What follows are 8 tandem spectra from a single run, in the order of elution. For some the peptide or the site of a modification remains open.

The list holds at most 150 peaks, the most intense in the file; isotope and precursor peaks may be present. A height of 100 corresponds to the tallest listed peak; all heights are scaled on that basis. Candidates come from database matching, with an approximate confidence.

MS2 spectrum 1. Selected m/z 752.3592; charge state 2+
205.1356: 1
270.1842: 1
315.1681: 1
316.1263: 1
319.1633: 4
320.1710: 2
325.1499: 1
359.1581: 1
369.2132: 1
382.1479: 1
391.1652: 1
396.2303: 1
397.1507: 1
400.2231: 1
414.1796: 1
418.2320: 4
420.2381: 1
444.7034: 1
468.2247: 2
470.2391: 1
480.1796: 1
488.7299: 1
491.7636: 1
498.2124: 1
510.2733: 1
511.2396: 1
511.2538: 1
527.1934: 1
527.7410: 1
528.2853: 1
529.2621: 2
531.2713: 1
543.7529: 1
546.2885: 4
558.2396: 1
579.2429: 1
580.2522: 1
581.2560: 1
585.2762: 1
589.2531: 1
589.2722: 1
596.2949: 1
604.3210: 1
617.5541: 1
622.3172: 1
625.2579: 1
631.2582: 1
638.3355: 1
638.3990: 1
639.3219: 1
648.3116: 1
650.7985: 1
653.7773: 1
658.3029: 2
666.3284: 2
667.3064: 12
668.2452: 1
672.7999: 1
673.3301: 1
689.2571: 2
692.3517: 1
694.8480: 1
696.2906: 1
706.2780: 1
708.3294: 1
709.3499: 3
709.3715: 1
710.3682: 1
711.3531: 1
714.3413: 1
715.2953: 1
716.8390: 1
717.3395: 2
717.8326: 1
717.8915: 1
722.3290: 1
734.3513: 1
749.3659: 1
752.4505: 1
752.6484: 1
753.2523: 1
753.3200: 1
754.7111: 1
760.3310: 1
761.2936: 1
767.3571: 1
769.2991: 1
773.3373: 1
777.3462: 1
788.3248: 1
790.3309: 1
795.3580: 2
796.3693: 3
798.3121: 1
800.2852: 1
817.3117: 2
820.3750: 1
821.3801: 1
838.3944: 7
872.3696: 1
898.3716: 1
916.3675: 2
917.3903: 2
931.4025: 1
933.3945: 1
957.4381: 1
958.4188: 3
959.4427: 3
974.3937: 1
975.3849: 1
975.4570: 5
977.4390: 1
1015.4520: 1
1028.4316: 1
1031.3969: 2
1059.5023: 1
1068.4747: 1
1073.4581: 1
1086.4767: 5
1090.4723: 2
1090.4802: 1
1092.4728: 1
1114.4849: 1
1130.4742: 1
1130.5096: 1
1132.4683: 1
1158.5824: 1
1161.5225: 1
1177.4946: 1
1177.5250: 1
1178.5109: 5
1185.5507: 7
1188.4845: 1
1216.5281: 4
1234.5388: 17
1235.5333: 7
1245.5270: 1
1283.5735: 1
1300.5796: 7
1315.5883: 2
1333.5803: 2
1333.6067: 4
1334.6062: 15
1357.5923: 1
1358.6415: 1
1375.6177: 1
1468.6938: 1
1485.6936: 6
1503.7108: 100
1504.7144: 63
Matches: unidentified

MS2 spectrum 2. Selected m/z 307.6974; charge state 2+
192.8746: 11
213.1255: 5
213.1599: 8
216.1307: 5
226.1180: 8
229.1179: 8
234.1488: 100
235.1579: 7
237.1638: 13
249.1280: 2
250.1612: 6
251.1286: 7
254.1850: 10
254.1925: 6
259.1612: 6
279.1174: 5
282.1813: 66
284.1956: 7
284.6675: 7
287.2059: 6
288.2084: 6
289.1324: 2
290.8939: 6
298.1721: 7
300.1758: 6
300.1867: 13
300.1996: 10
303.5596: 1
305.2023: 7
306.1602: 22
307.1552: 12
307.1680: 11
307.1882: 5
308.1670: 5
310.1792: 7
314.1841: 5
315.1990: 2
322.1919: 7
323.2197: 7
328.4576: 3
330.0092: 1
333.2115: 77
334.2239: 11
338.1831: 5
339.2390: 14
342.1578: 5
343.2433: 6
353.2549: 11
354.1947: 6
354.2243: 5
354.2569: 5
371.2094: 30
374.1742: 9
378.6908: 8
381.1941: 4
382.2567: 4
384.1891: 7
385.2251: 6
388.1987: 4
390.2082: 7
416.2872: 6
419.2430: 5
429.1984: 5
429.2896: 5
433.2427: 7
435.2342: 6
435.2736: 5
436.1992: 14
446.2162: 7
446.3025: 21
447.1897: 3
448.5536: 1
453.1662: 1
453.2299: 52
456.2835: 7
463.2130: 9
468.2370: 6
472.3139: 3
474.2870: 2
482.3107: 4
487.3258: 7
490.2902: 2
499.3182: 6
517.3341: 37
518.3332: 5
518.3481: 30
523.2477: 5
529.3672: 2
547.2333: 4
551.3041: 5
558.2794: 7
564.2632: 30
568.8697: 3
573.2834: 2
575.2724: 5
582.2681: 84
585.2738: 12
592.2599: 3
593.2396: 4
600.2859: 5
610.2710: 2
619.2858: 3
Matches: no peptide assigned

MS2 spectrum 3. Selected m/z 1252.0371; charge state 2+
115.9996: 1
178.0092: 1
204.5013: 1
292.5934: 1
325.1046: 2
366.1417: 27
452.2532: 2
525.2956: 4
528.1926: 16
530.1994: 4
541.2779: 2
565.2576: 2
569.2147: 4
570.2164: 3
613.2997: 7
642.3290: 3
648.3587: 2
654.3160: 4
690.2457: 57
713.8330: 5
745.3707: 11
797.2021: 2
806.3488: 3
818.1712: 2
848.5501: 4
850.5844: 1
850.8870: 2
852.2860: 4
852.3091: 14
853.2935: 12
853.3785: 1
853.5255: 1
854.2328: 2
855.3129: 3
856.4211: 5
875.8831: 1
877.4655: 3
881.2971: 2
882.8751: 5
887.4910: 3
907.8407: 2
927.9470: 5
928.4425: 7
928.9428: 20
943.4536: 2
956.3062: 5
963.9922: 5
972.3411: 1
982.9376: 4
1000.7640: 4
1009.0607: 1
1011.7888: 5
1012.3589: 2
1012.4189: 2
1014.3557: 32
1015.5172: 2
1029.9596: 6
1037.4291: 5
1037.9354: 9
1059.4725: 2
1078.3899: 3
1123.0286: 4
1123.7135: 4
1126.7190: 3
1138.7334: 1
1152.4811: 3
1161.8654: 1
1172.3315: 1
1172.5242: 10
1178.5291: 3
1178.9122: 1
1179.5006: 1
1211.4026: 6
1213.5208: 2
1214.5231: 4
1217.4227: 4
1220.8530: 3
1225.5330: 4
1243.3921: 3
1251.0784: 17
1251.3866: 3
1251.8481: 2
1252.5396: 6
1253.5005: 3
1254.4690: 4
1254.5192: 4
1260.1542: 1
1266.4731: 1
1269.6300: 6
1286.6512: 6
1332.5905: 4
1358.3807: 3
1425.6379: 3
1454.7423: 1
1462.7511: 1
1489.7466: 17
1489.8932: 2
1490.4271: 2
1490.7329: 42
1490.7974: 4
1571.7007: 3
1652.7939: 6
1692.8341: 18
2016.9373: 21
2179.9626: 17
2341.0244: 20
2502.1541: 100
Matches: no reliable match

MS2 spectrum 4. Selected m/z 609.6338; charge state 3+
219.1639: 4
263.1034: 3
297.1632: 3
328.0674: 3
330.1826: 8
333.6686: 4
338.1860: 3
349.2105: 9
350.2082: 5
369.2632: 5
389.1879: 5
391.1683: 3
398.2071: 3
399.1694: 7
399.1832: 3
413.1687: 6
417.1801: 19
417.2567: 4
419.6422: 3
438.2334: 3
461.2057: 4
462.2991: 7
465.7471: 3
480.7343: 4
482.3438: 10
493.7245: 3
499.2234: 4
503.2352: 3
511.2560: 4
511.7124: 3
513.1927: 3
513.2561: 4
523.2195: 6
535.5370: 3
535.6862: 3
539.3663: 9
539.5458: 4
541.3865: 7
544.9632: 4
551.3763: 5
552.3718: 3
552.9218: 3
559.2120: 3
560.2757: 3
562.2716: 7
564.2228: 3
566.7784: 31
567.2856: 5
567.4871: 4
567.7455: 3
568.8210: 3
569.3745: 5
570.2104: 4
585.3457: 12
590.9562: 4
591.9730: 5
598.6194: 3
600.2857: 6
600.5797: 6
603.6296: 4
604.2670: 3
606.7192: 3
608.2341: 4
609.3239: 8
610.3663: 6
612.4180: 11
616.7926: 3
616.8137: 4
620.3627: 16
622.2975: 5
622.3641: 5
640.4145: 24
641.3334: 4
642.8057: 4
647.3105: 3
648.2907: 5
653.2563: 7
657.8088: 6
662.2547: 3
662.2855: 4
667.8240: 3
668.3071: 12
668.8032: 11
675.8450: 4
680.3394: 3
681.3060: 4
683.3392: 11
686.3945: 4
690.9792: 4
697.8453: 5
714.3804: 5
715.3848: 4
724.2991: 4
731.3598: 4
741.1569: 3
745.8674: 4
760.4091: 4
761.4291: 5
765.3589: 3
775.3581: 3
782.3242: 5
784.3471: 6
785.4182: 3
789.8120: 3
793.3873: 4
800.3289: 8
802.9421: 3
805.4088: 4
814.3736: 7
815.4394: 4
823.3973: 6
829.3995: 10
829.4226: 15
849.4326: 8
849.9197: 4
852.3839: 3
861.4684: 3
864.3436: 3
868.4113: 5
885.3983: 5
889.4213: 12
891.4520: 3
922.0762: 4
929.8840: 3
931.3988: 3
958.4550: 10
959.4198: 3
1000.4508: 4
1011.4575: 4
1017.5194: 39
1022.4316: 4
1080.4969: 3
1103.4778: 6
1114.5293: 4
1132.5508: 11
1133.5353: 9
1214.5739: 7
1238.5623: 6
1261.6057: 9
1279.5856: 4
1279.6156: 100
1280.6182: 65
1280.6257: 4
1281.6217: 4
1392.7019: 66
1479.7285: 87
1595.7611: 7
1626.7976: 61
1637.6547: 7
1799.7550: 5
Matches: no reliable match

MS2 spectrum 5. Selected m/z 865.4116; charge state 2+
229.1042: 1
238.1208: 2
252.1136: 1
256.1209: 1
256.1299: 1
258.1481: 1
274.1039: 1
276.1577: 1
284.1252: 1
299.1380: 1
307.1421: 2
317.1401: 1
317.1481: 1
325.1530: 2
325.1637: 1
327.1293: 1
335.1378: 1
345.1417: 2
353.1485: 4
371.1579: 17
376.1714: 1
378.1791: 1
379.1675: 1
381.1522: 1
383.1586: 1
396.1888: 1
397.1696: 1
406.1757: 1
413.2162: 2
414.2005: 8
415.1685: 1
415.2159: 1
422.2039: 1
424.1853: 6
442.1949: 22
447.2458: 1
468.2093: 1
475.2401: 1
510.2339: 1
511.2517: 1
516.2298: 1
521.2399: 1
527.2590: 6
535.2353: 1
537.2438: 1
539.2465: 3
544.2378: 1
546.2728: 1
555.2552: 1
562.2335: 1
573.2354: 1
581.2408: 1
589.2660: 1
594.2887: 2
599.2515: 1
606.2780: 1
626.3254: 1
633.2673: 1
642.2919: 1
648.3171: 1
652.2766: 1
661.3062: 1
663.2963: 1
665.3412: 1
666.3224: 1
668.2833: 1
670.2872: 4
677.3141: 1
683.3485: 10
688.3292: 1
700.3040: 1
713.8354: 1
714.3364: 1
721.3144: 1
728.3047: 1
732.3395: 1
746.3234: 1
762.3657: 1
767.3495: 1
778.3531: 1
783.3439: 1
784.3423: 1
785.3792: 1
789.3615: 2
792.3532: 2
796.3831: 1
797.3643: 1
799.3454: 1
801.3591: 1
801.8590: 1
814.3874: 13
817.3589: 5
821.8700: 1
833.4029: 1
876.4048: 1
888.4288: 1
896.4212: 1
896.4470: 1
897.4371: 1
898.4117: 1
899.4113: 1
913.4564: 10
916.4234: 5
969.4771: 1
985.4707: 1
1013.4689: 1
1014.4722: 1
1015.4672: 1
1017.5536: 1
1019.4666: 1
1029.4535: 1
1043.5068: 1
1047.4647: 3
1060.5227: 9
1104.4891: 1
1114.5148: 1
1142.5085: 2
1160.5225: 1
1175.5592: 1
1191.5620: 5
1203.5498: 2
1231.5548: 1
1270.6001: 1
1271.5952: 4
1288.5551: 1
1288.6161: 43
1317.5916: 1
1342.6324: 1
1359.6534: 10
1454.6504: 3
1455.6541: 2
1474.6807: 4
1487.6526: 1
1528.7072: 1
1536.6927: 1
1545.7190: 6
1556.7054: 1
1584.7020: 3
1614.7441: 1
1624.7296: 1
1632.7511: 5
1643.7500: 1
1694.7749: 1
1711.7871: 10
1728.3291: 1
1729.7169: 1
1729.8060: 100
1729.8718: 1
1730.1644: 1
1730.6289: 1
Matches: no confident match

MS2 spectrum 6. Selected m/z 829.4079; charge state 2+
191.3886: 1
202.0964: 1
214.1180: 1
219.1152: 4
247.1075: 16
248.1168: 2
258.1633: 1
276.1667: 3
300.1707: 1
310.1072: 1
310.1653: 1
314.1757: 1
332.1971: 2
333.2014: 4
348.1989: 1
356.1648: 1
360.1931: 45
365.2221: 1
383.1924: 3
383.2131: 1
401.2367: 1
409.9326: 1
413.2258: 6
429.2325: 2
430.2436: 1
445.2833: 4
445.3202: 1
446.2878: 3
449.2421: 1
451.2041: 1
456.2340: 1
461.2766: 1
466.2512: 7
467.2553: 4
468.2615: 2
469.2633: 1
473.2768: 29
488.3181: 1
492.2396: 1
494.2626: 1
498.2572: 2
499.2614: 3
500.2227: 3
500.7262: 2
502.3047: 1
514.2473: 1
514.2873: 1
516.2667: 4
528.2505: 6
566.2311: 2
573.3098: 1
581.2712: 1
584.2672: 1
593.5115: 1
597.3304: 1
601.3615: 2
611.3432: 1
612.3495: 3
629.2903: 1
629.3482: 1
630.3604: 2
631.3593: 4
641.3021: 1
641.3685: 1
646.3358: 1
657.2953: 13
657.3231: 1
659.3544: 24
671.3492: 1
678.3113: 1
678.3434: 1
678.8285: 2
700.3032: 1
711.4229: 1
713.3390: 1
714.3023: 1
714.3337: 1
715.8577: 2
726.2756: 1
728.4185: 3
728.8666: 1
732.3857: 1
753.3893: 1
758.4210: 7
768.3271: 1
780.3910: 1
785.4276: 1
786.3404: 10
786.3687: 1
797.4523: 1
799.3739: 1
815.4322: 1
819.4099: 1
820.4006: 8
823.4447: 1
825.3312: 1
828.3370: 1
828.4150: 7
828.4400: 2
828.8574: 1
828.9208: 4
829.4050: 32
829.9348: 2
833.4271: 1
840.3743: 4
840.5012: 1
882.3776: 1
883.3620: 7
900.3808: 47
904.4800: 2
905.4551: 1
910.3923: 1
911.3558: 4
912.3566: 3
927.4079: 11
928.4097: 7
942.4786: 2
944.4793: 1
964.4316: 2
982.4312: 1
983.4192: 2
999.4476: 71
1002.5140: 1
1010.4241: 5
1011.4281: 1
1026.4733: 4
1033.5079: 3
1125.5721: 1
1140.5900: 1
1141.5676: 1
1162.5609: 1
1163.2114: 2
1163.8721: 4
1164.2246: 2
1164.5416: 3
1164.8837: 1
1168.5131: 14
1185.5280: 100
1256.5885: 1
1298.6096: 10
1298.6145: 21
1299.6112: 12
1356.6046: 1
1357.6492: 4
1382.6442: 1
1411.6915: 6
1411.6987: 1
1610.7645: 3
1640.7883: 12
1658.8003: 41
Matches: no reliable match

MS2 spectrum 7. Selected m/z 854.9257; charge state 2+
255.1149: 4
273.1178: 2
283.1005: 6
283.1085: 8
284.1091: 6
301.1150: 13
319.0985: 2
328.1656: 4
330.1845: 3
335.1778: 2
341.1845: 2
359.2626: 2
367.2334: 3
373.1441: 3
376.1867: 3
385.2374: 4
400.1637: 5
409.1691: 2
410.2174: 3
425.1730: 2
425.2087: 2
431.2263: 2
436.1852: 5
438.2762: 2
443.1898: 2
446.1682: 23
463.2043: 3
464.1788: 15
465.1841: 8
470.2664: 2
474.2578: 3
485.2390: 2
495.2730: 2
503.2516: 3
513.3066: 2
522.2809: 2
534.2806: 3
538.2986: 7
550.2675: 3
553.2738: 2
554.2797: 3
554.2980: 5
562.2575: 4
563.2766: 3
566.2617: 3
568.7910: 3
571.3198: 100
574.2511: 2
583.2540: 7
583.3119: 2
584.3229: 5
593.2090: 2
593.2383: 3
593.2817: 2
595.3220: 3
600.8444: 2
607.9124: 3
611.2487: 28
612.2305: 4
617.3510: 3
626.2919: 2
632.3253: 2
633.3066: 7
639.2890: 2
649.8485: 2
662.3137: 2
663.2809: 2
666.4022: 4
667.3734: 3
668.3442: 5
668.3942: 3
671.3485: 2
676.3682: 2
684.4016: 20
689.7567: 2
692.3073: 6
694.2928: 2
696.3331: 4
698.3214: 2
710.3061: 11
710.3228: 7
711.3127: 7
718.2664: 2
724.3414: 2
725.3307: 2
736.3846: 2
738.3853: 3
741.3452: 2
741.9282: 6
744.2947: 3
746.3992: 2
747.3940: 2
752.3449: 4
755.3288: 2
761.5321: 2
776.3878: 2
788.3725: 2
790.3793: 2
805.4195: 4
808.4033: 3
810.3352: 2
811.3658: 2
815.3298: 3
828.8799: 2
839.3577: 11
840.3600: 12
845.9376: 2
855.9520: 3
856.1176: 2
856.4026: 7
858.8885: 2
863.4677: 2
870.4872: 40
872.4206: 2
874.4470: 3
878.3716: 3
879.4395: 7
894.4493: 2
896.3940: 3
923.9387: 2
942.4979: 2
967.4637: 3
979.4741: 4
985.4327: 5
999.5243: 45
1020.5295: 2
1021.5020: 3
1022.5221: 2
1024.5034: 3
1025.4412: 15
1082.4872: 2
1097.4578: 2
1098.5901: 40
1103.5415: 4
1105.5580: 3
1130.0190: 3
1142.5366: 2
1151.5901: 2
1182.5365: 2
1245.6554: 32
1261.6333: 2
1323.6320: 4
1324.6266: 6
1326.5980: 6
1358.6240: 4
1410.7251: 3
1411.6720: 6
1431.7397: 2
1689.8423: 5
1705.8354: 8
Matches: no confident match

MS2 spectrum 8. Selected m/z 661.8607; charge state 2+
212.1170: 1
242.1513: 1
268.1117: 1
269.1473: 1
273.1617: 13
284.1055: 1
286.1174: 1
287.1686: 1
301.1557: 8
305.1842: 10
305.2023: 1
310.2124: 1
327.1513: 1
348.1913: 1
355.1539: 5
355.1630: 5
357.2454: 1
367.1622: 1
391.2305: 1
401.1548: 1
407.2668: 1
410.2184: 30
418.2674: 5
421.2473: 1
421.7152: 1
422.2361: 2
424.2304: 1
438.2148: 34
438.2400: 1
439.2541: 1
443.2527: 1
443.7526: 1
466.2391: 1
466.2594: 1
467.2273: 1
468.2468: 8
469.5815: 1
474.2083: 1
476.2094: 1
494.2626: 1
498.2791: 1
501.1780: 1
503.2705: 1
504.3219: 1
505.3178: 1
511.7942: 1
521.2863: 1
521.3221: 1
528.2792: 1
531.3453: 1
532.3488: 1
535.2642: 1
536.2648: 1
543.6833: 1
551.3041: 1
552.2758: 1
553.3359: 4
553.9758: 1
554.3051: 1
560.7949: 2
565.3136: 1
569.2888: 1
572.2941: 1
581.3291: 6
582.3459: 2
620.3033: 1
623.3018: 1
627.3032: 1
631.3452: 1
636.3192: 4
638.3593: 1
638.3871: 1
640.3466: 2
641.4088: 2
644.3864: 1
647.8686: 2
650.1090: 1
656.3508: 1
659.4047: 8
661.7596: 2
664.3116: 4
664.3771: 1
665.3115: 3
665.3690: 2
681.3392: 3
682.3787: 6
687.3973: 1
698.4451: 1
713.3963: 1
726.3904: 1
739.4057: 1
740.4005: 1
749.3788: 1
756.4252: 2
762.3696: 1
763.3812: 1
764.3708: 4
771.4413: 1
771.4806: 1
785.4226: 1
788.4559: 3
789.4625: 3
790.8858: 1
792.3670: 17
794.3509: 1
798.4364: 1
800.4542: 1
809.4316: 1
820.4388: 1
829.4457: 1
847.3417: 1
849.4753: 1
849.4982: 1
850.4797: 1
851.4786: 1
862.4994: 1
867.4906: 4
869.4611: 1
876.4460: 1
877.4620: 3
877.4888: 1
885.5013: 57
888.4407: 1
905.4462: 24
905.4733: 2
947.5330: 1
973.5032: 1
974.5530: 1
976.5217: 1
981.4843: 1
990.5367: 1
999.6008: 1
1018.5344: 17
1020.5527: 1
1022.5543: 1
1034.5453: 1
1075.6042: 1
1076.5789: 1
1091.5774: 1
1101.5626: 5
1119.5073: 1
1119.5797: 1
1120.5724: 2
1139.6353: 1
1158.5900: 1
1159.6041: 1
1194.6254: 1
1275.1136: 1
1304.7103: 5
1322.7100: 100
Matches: unidentified

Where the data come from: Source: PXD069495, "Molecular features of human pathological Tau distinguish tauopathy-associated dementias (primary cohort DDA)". The biological source of the sample is Homo sapiens. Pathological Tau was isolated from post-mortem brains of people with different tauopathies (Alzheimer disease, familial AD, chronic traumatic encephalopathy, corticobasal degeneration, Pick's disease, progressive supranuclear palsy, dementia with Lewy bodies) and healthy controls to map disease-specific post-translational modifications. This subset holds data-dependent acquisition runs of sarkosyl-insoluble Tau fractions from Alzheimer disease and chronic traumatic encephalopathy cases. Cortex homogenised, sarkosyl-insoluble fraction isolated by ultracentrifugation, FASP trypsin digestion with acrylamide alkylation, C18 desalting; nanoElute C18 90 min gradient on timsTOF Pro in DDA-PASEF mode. Sample conditions: material: cerebral cortex; clinical group: chronic traumatic encephalopathy; extract: sarkosyl-insoluble fraction. For digestion, trypsin was used. Data acquired on timsTOF Pro.